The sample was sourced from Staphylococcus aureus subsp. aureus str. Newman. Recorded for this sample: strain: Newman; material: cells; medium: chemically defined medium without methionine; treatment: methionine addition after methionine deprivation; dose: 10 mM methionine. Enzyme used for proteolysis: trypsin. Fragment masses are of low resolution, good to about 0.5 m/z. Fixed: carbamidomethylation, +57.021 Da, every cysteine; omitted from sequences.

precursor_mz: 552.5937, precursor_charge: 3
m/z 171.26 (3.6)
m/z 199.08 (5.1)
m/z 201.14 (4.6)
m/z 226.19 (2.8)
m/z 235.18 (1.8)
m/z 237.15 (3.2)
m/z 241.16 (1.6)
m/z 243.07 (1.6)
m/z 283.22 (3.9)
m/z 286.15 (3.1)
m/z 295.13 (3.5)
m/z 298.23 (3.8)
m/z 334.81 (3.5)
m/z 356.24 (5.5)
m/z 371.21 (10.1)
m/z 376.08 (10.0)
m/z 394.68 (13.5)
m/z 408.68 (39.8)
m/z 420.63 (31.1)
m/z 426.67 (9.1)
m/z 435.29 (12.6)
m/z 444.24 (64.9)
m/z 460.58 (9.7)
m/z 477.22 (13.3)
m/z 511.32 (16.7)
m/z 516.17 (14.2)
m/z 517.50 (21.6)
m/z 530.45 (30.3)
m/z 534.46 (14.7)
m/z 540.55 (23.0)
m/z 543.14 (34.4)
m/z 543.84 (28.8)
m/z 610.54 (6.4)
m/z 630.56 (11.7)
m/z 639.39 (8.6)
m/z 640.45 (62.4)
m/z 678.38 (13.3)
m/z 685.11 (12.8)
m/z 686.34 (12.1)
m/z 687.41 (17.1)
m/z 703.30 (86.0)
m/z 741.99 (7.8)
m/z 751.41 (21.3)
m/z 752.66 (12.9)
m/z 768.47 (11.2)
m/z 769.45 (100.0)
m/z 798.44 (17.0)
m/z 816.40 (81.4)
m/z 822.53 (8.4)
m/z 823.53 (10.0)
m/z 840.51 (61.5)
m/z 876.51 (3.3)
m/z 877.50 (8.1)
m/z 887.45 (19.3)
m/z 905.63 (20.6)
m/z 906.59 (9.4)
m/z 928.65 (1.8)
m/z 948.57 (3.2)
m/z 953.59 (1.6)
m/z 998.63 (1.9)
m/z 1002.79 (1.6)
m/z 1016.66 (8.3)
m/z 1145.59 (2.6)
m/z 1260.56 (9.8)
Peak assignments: 283.22 y2+ +QK(+8); 511.32 y4+ +DL; 640.45 y5+ +E; 769.45 y6+ +E; 840.51 y7+ +A; 420.63 y7++; 953.59 y8+ +I; 477.22 y8++; 703.30 b6+; 816.40 b7+ +I; 408.68 b7++; 887.45 b8+ +A; 444.24 b8++; 1145.59 b10+ +EE; 1260.56 b11+ +D; 687.41 b12++ +L; 371.21 b3-NH3+; 798.44 b7-H2O+; 435.29 b8-H2O++; 678.38 b12-H2O++; 751.41 b13++ or y6-H2O+
Matches:
  QMQGEEIAEEDLQK(+8) (0.99)
Precursor error: -0.4 ppm
Cleavages seen: 7 of 13
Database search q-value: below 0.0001
Source protein: UPF0342 protein NWMN_1737 (NWMN_1737, A6QI27)
Taxon: Staphylococcus aureus
Precursor neutral mass: 1654.759 Da